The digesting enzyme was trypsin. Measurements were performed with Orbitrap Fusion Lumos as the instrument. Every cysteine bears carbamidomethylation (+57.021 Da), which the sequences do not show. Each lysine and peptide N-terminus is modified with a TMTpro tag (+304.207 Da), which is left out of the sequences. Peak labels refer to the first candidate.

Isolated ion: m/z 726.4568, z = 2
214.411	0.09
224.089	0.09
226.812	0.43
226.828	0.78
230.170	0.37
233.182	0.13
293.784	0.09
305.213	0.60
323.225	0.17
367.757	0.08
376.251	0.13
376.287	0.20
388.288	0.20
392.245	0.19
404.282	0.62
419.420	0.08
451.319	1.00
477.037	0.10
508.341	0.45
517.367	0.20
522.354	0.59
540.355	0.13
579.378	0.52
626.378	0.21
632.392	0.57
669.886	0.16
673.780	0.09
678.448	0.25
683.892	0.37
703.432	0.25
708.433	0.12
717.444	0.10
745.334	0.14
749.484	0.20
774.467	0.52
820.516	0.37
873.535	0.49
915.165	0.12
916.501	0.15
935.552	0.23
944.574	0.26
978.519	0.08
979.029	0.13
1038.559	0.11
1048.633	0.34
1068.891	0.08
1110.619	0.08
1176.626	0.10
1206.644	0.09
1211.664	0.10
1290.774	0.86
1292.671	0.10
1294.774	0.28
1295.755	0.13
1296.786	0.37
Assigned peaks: 451.32 -> y1, 508.34 -> y2, 579.38 -> y3, 678.45 -> y4, 749.48 -> y5, 820.52 -> y6, 935.55 -> y7, 1048.63 -> y8, 404.28 -> b1, 517.37 -> b2, 632.39 -> b3, 703.43 -> b4, 774.47 -> b5, 873.54 -> b6, 944.57 -> b7, 376.29 -> a1, 305.21 -> whole tag
Putative peptide: VLDAAVAGK (confidence 99%)
Molecular formula: C53[13C]14H116N12[15N]4O18
Monoisotopic mass: 1450.9005 Da
Error: -1.0 ppm
Precursor neutral mass: 1450.899 Da
Order not shown by the fragments: none